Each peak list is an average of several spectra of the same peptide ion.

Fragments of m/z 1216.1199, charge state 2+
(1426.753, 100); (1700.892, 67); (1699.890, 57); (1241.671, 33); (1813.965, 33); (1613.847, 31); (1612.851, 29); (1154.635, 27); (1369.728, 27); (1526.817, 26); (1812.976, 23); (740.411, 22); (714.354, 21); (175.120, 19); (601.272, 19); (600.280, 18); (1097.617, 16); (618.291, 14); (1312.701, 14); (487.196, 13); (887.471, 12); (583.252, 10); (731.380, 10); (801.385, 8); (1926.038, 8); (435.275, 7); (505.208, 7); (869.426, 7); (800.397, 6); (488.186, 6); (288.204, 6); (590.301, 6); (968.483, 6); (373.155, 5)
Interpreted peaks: 175.12 y1 | 288.20 y2 | 435.28 y3 | 740.41 y6 | 887.47 y7 | 1097.62 y9 | 1154.64 y10 | 1241.67 y11 | 1312.70 y12 | 1369.73 y13 | 1426.75 y14 | 1612.85 y16 | 1699.89 y17 | 1812.98 y18 | 1926.04 y19 | 488.19 b5-H2O | 601.27 b6-H2O | 714.35 b7-H2O | 801.39 b8-H2O | 1613.85 y16 iso1 | 1700.89 y17 iso1 | 1813.97 y18 iso1
Possible peptides:
  N[+0.9840]TGMTLLSSVGGASGPLFGTFFIR, confident, 99%
Modifications: deamidation on N1
Share of listed intensity explained: 82%
Bond coverage: 15 of 23
From protein: PEP-dependent dihydroxyacetone kinase, ADP-binding subunit DhaL (dhaL, P76014)
Position in protein: 67-90
Taxon: Escherichia coli
Residues whose order the peaks leave open: N1-T5, S9-V10, P16-L17, G19-F21

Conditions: Source organism: Escherichia coli. MS2 fragmentation method: HCD.